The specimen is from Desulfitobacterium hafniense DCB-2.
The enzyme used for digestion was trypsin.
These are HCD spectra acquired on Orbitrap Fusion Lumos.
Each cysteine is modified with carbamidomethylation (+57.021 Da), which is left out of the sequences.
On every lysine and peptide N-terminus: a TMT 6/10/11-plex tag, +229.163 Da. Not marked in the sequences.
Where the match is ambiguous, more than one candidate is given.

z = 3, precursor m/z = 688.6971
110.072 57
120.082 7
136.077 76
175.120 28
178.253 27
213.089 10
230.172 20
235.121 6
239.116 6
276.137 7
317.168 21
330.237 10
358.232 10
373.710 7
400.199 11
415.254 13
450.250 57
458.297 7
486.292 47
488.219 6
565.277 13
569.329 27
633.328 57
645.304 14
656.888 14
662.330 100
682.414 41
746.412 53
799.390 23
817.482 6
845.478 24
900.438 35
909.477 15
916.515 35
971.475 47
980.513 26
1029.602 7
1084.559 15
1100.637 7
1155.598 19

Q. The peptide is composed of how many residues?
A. Number of residues: 16.

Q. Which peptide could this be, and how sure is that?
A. QGAM[Oxidation]LYAIATHPDFQR - near certain, 99%

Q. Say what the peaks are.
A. 175.120 = y1, 450.250 = y3, 565.277 = y4, 662.330 = y5, 799.390 = y6, 400.199 = y6^2+, 900.438 = y7, 971.475 = y8, 1084.559 = y9, 1155.598 = y10, 358.232 = b1, 415.254 = b2, 486.292 = b3, 633.328 = b4, 746.412 = b5, 909.477 = b6, 980.513 = b7, 645.304 = y5-17, 569.329 = b4-64, 682.414 = b5-64, 845.478 = b6-64, 916.515 = b7-64, 1029.602 = b8-64, 1100.637 = b9-64, 330.237 = a1, 458.297 = a3, 213.089 = PD internal, 235.121 = HP internal, 239.116 = TH internal, 276.137 = FQ internal, 488.219 = PDFQ internal, 110.072 = Imm-H, 120.082 = Imm-F, 136.077 = Imm-Y, 230.172 = intact tag

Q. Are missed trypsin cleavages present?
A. There are none.

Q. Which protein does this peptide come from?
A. GCN5-related N-acetyltransferase (Dhaf_2383, B8FTH8), residues 74 to 89.